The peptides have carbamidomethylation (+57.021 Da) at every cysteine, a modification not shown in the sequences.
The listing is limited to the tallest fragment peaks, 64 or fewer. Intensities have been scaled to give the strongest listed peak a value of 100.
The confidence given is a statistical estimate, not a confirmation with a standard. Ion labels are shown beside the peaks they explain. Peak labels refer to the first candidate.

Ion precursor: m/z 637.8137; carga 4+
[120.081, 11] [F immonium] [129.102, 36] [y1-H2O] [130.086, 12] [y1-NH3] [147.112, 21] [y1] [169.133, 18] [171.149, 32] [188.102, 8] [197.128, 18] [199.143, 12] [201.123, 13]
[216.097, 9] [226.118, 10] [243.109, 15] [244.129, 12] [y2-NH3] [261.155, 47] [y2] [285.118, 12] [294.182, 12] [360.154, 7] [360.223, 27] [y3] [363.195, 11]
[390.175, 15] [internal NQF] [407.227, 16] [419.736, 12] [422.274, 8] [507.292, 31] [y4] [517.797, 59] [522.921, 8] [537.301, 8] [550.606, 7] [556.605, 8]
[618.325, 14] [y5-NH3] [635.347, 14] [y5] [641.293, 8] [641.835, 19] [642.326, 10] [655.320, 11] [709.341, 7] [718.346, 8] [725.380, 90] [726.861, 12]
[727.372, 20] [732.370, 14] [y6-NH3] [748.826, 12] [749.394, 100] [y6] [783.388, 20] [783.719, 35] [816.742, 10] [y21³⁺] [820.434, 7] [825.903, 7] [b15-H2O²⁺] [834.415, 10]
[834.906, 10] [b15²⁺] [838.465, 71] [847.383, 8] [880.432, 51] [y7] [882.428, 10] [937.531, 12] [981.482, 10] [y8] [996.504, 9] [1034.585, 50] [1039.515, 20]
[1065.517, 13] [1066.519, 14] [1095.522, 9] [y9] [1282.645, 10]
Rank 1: [Carbamyl]-GLMAYLGTITKTCNTMNQFVNK, 90%
Precursor error: -1.1 ppm; Source protein: COP9 signalosome complex subunit 6 (COPS6, Q7L5N1); Species: Homo sapiens; Order not fixed by the main ion series: L2-C13

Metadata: The sample was taken from Homo sapiens. Fragmentation: HCD.